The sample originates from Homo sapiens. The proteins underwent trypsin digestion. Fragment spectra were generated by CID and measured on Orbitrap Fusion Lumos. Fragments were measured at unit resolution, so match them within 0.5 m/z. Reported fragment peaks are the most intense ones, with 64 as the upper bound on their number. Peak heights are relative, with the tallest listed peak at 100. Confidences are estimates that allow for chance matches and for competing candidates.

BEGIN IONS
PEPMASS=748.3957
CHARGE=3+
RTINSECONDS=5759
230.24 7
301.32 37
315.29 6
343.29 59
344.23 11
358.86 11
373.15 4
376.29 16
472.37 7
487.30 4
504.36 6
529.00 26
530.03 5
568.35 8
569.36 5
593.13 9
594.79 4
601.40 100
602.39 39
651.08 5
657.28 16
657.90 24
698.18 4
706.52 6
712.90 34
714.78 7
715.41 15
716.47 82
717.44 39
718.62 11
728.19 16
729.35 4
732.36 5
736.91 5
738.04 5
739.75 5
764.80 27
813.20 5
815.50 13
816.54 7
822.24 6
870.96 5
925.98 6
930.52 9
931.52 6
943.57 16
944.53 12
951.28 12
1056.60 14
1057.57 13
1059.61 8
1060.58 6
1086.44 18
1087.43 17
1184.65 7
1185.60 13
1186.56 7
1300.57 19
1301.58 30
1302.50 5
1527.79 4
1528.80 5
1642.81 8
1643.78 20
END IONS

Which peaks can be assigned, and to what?
376.29: y1, 504.36: y2, 601.40: y3, 301.32: y3^2, 716.47: y4, 358.86: y4^2, 930.52: y6, 1059.61: y7, 594.79: y8^2, 1300.57: y9, 651.08: y9^2, 951.28: y14^2, 343.29: b1, 568.35: b3, 943.57: b6, 1056.60: b7, 529.00: b7^2, 1184.65: b8, 593.13: b8^2, 657.28: b9^2, 1527.79: b11, 764.80: b11^2, 1642.81: b12, 487.30: y2-NH3, 315.29: a1, 815.50: y5 or b5, 602.39: y3 13C, 717.44: y4 13C, 931.52: y6 13C, 944.53: b6 13C, 1060.58: y7 13C

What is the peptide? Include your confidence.
1. [TMT6plex]-IPQC[Carbamidomethyl]SQLQEDVDPQK[TMT6plex]: near certain, 99%